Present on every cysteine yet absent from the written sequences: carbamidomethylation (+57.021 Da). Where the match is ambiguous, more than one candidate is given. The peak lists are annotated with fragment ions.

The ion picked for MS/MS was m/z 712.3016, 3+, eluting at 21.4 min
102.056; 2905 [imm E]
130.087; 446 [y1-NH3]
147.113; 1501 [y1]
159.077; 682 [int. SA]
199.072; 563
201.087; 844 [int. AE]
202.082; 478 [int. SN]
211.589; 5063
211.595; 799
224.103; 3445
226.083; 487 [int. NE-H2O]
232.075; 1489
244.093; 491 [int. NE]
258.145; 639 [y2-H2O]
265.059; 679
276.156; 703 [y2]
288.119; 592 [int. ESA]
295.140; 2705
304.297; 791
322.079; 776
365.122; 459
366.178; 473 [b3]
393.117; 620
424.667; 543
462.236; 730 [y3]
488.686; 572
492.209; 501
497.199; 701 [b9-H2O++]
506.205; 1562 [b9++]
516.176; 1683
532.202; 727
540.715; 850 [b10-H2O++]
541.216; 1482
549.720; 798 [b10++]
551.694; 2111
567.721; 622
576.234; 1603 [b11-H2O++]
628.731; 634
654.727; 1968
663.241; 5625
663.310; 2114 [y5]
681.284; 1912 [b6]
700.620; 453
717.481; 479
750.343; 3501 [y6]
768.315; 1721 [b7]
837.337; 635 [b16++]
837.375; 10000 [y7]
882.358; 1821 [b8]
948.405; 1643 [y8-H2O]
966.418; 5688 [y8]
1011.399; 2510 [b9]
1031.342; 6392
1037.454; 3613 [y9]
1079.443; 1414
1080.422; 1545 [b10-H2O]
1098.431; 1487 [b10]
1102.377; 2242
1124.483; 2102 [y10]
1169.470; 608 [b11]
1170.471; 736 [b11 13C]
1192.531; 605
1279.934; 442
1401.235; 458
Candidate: LDHGEESNESAESSSNWEK
How sure: 99%
Close rivals: -
PTMs: none; Formula: C86H127N25O39; Precursor mass error: +5.0 ppm; Share of listed intensity explained: 56%; Backbone bonds with an ion: 13 of 18; Source protein: SWI/SNF-related matrix-associated actin-dependent regulator of chromatin subfamily A containing DEAD/H box 1 (SMARCAD1, Q9H4L7); Residues: 233-251; Protein's organism: Homo sapiens; Order taken from the database: L1-H3, G4-E6, S15-N16

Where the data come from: Source organism: Homo sapiens. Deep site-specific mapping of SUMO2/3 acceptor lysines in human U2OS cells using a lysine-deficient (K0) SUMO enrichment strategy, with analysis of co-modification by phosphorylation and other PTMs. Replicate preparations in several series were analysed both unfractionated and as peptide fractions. Experimental condition: strain: U2OS; material: cells; method: Q Exactive HF; fraction: F0. enzyme=trypsin. MS/MS fragmentation: HCD.